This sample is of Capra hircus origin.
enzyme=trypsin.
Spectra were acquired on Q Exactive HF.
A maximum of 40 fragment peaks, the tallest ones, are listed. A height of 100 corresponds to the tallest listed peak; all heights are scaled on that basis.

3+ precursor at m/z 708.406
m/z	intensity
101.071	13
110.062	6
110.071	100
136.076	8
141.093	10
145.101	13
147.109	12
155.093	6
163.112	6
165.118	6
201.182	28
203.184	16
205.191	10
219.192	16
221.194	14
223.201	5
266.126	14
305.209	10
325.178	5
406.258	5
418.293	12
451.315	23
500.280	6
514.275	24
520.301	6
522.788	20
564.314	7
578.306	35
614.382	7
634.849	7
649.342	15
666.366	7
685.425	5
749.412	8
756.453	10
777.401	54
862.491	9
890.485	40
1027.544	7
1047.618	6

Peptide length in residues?
Residues: 13.

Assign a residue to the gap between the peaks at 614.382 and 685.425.
The match is alanine (A): gap 71.043, residue mass 71.037.

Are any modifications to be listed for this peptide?
Yes, report an iTRAQ 8-plex tag on the N-terminus and an iTRAQ 8-plex tag on K13.

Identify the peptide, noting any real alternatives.
(itraq8)-TNEQIHQLVAAYK(itraq8) [0.99]

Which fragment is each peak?
immonium Q 101.071, immonium H 110.071, immonium Y 136.076, internal HQ 266.126, cleaved tag 305.209, b1 406.258, y1 451.315, b6(2+) 514.275, b2 520.301, b7(2+) 578.306, y2 614.382, b8(2+) 634.849, b3 649.342, y3 685.425, a4 749.412, y4 756.453, b4 777.401, a5 862.491, b5 890.485, b6 1027.544

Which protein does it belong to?
Annexin (A0A8C2RM88), residues 201 to 213; it is shared, with other genes numbering 2.

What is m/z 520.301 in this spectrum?
At m/z 520.301 the ion is b2, which denotes the first 2 residues (TN), charge 1+.